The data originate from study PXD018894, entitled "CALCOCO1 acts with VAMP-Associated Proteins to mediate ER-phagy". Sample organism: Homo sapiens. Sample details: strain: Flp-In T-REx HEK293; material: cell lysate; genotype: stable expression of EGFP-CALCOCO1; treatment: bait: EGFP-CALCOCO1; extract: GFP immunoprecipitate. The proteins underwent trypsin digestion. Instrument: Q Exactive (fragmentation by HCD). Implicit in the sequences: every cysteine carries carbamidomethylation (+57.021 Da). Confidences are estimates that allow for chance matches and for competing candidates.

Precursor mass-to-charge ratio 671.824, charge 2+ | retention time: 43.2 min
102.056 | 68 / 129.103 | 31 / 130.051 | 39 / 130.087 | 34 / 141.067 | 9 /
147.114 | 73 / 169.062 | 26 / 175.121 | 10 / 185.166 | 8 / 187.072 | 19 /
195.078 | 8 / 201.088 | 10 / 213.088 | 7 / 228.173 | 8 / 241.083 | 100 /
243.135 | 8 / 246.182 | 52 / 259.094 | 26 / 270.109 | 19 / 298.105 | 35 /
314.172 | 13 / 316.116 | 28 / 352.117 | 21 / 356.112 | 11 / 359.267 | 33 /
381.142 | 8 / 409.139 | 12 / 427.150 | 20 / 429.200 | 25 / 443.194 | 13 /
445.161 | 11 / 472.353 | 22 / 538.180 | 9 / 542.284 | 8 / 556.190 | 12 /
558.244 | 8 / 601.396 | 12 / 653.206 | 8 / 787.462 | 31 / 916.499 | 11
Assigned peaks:
m/z 102.056: imm E
m/z 129.103: y1-H2O
m/z 130.087: y1-NH3
m/z 141.067: a2
m/z 147.114: y1
m/z 169.062: b2
m/z 187.072: GE internal
m/z 201.088: AE internal
m/z 228.173: y2-H2O
m/z 241.083: EE-H2O internal
m/z 243.135: EI internal
m/z 246.182: y2
m/z 259.094: EE internal
m/z 270.109: a3
m/z 298.105: b3
m/z 314.172: AEI internal
m/z 316.116: GEE internal
m/z 359.267: y3
m/z 409.139: b4-H2O
m/z 427.150: b4
m/z 429.200: DAEI internal
m/z 445.161: GEEE internal
m/z 472.353: y4
m/z 538.180: b5-H2O
m/z 556.190: b5
m/z 601.396: y5
m/z 653.206: b6-H2O
m/z 787.462: y7
m/z 916.499: y8
Top hit: [Gln->pyro-Glu]-QGEEEDAEIIVK
Estimated probability: 99%
Could also be: none in contention
Molecular formula: C57H91N13O24
Calculated monoisotopic mass: 1341.6300 Da
Intensity explained: 84%
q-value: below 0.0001
Protein match: Poly(U)-binding-splicing factor PUF60 (PUF60, Q9UHX1)
Protein positions: 503-514
Protein's organism: Homo sapiens
Measured neutral mass: 1341.633 Da